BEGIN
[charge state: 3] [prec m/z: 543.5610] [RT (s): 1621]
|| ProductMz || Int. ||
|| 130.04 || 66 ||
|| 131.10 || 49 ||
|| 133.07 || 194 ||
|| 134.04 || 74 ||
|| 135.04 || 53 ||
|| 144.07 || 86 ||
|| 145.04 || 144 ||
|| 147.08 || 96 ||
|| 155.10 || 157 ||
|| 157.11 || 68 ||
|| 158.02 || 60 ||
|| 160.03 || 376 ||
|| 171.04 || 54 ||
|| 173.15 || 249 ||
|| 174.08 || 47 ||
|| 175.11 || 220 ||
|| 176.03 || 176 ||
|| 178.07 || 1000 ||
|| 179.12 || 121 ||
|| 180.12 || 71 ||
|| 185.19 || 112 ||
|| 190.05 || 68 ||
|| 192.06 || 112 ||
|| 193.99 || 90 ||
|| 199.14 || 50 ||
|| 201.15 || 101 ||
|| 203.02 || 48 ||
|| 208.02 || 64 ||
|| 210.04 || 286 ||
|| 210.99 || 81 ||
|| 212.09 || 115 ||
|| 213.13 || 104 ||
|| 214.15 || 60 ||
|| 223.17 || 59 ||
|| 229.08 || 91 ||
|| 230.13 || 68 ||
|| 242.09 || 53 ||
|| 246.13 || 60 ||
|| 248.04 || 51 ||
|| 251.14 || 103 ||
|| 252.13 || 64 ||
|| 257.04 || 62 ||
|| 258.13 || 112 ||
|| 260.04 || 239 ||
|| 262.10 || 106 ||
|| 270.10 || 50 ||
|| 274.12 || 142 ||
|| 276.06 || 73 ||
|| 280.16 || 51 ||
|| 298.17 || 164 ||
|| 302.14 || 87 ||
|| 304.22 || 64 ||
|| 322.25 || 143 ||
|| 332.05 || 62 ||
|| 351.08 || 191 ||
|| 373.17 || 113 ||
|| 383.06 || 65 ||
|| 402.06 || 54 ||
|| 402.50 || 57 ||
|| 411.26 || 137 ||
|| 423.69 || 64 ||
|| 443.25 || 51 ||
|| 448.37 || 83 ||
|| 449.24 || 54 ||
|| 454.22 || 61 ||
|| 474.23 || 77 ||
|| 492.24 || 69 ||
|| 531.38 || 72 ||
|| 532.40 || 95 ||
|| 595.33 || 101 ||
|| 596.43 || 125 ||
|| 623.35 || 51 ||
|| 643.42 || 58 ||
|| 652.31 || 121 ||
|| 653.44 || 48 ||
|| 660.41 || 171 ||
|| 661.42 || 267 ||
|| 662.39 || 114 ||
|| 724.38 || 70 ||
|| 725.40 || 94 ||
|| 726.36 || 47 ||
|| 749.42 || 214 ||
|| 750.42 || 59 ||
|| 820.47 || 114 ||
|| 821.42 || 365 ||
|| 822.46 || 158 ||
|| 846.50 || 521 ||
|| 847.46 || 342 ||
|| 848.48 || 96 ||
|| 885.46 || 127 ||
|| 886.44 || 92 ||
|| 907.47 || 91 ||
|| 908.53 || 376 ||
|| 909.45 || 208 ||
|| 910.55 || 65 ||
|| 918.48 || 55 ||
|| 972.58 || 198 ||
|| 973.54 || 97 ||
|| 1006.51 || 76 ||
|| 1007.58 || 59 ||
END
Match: [Carbamidomethyl]-DEAIHC[Carbamidomethyl]PPC[Carbamidomethyl]SEEK, 0.80; else D[Carbamidomethyl]EAIHC[Carbamidomethyl]PPC[Carbamidomethyl]SEEK, 0.05
The doubt is over which residue is modified.
Neutral mass: 1627.661 Da
Peak assignments under the best match: 145.04 a1, 147.08 y1, 173.15 b1, 258.13 y2-H2O, 274.12 a2, 302.14 b2, 373.17 b3, 492.24 y4, 623.35 b5, 652.31 y5, 653.44 y5 M+1, 749.42 y6, 750.42 y6 M+1, 846.50 y7, 847.46 y7 M+1, 1006.51 y8, 1007.58 y8 M+1

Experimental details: The digesting enzyme was trypsin. The technique used to fragment the peptides was HCD. MS2 resolution: low (0.5 m/z tolerance).